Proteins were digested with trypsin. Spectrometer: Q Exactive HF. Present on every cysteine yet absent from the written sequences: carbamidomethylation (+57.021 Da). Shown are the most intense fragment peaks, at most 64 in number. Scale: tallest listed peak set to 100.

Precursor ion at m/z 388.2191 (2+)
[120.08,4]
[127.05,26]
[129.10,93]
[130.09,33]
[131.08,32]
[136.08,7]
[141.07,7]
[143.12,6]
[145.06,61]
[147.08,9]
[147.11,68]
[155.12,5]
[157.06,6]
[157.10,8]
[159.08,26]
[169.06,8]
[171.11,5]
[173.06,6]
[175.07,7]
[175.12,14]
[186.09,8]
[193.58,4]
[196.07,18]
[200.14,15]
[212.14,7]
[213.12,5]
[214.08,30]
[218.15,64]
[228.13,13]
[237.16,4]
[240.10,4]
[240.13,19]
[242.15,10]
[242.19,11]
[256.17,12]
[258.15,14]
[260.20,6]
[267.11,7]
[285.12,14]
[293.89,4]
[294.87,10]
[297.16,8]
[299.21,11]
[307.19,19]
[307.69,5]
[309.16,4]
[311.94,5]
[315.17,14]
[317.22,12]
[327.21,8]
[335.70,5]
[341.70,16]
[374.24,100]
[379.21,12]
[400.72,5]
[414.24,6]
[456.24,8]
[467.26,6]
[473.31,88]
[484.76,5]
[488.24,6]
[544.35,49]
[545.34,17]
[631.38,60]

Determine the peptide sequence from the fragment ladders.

The 2+ precursor at m/z 388.2191 corresponds to a neutral mass of 774.424 Da.

The y ladder begins at 19.018 (water plus a proton) and is read from the C-terminus:
y1 147.11: +128.09 = K
y2 218.15: +71.04 = A
y3 317.22: +99.07 = V
y4 374.24: +57.02 = G
y5 473.31: +99.07 = V
y6 544.35: +71.04 = A
y7 631.38: +87.03 = S
What is left from the last y ion to MH+: 144.05 = a gap, perhaps G + S

The steps fix [gap 144.05]SAVGVAK, where a mass stands for residues that they leave open.

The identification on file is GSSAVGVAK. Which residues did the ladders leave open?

144.05: GS, 144.053 by calculation
The peptide's calculated mass is 774.424 Da.

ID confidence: 99%
Ion assignments: 127.05 (b2-18) | 129.10 (y1-18) | 130.09 (y1-17) | 131.08 (int SA-28) | 141.07 (int SA-18) | 143.12 (int AV-28) | 145.06 (b2) | 147.08 (int SS-28) | 147.11 (y1) | 157.06 (int SS-18) | 157.10 (int VG) | 159.08 (int SA) | 171.11 (int AV) | 175.07 (int SS) | 200.14 (y2-18) | 214.08 (b3-18) | 218.15 (y2) | 228.13 (int AVG) | 237.16 (y5^2+) | 240.13 (int SAV-18) | 256.17 (int VGV) | 258.15 (int SAV) | 285.12 (b4-18) | 299.21 (y3-18) | 307.19 (y7-18^2+) | 315.17 (int SAVG) | 317.22 (y3) | 327.21 (int AVGV) | 374.24 (y4) | 379.21 (precursor-18^2+) | 473.31 (y5) | 544.35 (y6) | 631.38 (y7)